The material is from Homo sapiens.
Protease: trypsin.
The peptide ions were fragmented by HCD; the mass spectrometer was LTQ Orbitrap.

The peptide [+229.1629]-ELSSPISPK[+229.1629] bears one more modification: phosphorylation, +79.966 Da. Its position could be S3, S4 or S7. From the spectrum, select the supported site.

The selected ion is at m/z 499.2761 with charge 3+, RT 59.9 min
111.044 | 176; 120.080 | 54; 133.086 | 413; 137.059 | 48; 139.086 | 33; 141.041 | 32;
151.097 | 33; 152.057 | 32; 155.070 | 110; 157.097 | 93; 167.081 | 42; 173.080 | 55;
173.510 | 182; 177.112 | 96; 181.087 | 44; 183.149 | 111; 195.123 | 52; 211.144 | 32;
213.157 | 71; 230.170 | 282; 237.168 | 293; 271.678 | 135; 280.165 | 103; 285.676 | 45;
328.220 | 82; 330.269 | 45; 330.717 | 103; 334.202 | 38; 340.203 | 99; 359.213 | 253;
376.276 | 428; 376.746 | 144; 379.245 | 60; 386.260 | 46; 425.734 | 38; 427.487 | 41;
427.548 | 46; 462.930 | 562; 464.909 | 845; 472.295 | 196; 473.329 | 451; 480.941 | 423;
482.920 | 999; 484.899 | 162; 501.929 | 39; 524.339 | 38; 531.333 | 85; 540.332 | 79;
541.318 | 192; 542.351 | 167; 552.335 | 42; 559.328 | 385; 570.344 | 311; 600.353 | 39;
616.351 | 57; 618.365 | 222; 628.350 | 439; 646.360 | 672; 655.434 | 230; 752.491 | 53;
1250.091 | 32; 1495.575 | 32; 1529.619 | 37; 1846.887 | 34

S7 bears the modification, and the peptide is [+229.1629]-ELSSPIS[+79.9663]PK[+229.1629]. On the basis of y5 2+ at 425.734 and b4 at 646.360, the site that fits is S7, not S4. For y5 2+ at 425.734, b3 at 559.328 and b4 at 646.360, S7 gives a match and placement on S3 gives none.

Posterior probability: 99%
Fragment ions: 376.276 y1 | 473.329 y2 | 237.168 y2 2+ | 425.734 y5 2+ | 359.213 b1 | 472.295 b2 | 559.328 b3 | 646.360 b4 | 542.351 y3-H3PO4 | 271.678 y3-H3PO4 2+ | 655.434 y4-H3PO4 | 328.220 y4-H3PO4 2+ | 752.491 y5-H3PO4 | 376.746 y5-H3PO4 2+ | 541.318 b3-H2O | 628.350 b4-H2O | 531.333 a3 | 618.365 a4 | 230.170 tag ion